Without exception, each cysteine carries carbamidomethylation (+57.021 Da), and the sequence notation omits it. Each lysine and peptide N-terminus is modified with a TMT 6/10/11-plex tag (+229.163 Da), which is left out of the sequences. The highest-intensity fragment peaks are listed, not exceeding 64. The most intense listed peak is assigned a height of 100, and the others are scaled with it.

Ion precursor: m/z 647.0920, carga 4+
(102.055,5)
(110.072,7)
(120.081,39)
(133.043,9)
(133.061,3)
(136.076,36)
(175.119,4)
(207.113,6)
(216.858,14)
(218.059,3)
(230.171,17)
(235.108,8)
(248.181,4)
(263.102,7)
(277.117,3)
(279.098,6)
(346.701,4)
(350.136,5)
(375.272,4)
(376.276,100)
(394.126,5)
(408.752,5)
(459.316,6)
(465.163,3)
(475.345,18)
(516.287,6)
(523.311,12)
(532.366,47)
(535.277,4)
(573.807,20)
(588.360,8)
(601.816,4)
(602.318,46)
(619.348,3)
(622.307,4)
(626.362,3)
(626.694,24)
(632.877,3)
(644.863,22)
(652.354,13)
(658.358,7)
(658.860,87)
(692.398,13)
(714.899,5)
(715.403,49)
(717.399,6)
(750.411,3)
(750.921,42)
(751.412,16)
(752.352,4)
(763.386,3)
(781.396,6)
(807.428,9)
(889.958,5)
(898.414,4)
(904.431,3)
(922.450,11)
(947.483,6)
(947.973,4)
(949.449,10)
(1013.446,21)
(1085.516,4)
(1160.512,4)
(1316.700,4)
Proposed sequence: DKEAEDGIIAYDDCGVK (confidence 0.99)
Modified residues: only the fixed ones
Formula: C103[13C]12H184N23[15N]3O38S
Mass error: +3.5 ppm
Explained intensity: 65%
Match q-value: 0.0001
Protein: Cold shock domain-containing protein E1 (Csde1, P18395)
Position in protein: 451-467
Organism: Rattus norvegicus
Residues the ladder does not order: D1-D6
Labelled peaks:
(102.055,5) [E immonium]
(110.072,7) [?]
(120.081,39) [?]
(133.043,9) [C(cam) immonium]
(133.061,3) [?]
(136.076,36) [Y immonium]
(175.119,4) [?]
(207.113,6) [int AY-CO]
(216.858,14) [?]
(218.059,3) [int CG]
(230.171,17) [intact tag]
(235.108,8) [int AY]
(248.181,4) [?]
(263.102,7) [?]
(277.117,3) [?]
(279.098,6) [int YD]
(346.701,4) [y(4)++]
(350.136,5) [int AYD]
(375.272,4) [?]
(376.276,100) [y(1)]
(394.126,5) [int YDD]
(408.752,5) [?]
(459.316,6) [?]
(465.163,3) [int AYDD]
(475.345,18) [y(2)]
(516.287,6) [?]
(523.311,12) [?]
(532.366,47) [y(3)]
(535.277,4) [?]
(573.807,20) [b(6)++]
(588.360,8) [?]
(601.816,4) [?]
(602.318,46) [b(7)++]
(619.348,3) [?]
(622.307,4) [?]
(626.362,3) [?]
(626.694,24) [?]
(632.877,3) [?]
(644.863,22) [?]
(652.354,13) [?]
(658.358,7) [?]
(658.860,87) [b(8)++]
(692.398,13) [y(4)]
(714.899,5) [?]
(715.403,49) [b(9)++]
(717.399,6) [?]
(750.411,3) [?]
(750.921,42) [b(10)++]
(751.412,16) [?]
(752.352,4) [?]
(763.386,3) [?]
(781.396,6) [?]
(807.428,9) [y(5)]
(889.958,5) [b(12)++]
(898.414,4) [?]
(904.431,3) [?]
(922.450,11) [y(6)]
(947.483,6) [b(13)++]
(947.973,4) [?]
(949.449,10) [?]
(1013.446,21) [?]
(1085.516,4) [y(7)]
(1160.512,4) [?]
(1316.700,4) [?]
Apparently also in the isolation window: M[Oxidation]TGSEFDFEEM[Oxidation]K, 3+, precursor 647.64. Ions: y(2) 523.311, b(3) 535.277, b(4) 622.307, y(3) 652.354, y(4) 781.396, b(6) 898.414, b(7) 1013.446, b(8) 1160.512

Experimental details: Sample source (organism): Rattus norvegicus. Experimental condition: material: adenohypophysis; multiplexed conditions: negative control and GnRH (gonadorelin) treated. Digested with trypsin. Measured on Q Exactive HF (HCD).